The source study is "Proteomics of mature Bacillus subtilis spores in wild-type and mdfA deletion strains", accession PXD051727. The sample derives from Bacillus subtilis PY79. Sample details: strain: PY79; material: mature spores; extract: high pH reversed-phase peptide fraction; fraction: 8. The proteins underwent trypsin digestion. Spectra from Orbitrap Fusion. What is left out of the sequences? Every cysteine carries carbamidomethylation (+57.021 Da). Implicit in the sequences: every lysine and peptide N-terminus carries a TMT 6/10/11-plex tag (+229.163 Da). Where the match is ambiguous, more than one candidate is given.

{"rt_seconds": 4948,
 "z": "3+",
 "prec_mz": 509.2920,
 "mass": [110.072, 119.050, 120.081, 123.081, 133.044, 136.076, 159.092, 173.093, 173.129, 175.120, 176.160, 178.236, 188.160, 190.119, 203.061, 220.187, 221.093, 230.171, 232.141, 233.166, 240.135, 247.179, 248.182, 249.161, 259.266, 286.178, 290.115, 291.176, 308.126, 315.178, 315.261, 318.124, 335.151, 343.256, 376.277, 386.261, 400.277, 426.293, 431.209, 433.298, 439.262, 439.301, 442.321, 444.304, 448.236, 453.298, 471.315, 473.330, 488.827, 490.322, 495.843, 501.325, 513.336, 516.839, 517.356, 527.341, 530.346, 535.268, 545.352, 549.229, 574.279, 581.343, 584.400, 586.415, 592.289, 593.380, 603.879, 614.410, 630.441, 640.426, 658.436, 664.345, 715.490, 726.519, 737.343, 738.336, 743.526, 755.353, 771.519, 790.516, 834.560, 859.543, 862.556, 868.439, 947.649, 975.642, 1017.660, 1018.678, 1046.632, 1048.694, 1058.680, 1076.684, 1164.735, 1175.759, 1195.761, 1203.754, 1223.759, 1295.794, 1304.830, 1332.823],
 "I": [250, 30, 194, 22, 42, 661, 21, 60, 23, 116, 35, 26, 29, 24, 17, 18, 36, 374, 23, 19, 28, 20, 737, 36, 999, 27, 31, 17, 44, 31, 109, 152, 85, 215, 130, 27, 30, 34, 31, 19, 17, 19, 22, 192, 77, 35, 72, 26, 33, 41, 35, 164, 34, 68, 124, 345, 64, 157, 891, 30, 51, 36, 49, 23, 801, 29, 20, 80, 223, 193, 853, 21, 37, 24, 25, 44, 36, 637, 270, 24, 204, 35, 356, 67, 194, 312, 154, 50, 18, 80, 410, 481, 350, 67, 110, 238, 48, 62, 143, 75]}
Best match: ITTLLYGSLCR
ID confidence: high, 99%
PTMs: only the fixed ones
Elemental formula: C65[13C]4H117N16[15N]O19S
Mass error: +0.3 ppm
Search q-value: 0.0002
Species: Bacillus subtilis
Measured neutral mass: 1524.854 Da
Annotated peaks: 133.04 = Imm-C(cam), 136.08 = Imm-Y, 175.12 = y1, 221.09 = internal YG, 230.17 = tag ion, 290.12 = internal YGS-H2O, 308.13 = internal YGS, 315.26 = a1, 318.12 = y2-NH3, 335.15 = y2, 343.26 = b1, 426.29 = b2-H2O, 431.21 = y3-NH3, 444.30 = b2, 448.24 = y3, 517.36 = a3, 527.34 = b3-H2O, 535.27 = y4, 545.35 = b3, 574.28 = y5-H2O, 592.29 = y5, 630.44 = a4, 640.43 = b4-H2O, 658.44 = b4, 737.34 = y6-H2O, 743.53 = a5, 755.35 = y6, 771.52 = b5, 868.44 = y7